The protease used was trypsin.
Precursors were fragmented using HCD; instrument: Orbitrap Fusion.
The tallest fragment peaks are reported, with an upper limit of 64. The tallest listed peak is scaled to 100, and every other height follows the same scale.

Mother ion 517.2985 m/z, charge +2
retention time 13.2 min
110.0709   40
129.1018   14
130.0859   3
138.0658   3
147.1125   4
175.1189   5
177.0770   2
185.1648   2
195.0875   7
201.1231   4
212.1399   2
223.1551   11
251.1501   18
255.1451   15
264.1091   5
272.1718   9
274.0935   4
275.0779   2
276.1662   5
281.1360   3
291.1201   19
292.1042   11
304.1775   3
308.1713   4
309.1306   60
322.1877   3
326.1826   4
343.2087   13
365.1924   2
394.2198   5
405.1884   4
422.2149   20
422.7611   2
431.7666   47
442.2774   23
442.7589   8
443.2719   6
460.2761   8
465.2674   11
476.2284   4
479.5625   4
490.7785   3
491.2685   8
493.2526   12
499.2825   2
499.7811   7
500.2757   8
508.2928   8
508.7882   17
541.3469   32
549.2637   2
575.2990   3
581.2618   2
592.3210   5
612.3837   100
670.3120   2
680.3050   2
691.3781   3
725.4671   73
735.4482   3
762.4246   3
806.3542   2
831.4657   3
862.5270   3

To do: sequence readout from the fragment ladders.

Converting the precursor at m/z 517.2985 (2+) to neutral mass gives 1032.582 Da.

y series, reading in from the C-terminus, initial value water plus a proton (19.018):
y1 175.1189: +156.1011 = R
y2 272.1718: +97.0529 = P
y3 343.2087: +71.0369 = A
y4 442.2774: +99.0687 = V
y5 541.3469: +99.0695 = V
y6 612.3837: +71.0368 = A
y7 725.4671: +113.0834 = L/I
y8 862.5270: +137.0599 = H
How far from the last y ion to MH+? 171.06 = a gap, perhaps G + N

b series (read from the N-terminus; start 1.007, a proton):
b? 309.1306: +308.1233 = an unassigned stretch
b? 422.2149: +113.0843 = L/I
b? 493.2526: +71.0377 = A
b? 592.3210: +99.0684 = V
b? 762.4246: +170.1036 = a gap, perhaps A + V, or G + L/I
Final b -> MH+ less water: 253.15 = a gap, perhaps P + R

From these steps alone: [gap 171.06]HLAVVAPR. L is written for L/I.

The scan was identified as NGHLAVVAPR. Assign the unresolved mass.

171.06 Da is NG, whose residues add up to 171.064.
Its calculated mass is 1032.583 Da, and the precursor gives 1032.582.

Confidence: secure, 99%
Peaks accounted for:
110.0709 → Imm-H
175.1189 → y1
195.0875 → int(GH)
223.1551 → int(HL-CO)
251.1501 → int(HL)
255.1451 → y2-NH3
272.1718 → y2
281.1360 → a3
291.1201 → b3-H2O
292.1042 → b3-NH3
308.1713 → int(GHL)
309.1306 → b3
322.1877 → int(HLA)
326.1826 → y3-NH3
343.2087 → y3
394.2198 → a4
405.1884 → b4-NH3
422.2149 → b4
431.7666 → y8++
442.2774 → y4
460.2761 → y9++
476.2284 → b5-NH3
493.2526 → b5
508.2928 → precursor-H2O++
508.7882 → precursor-NH3++
541.3469 → y5
575.2990 → b6-NH3
592.3210 → b6
612.3837 → y6
725.4671 → y7
762.4246 → b8
862.5270 → y8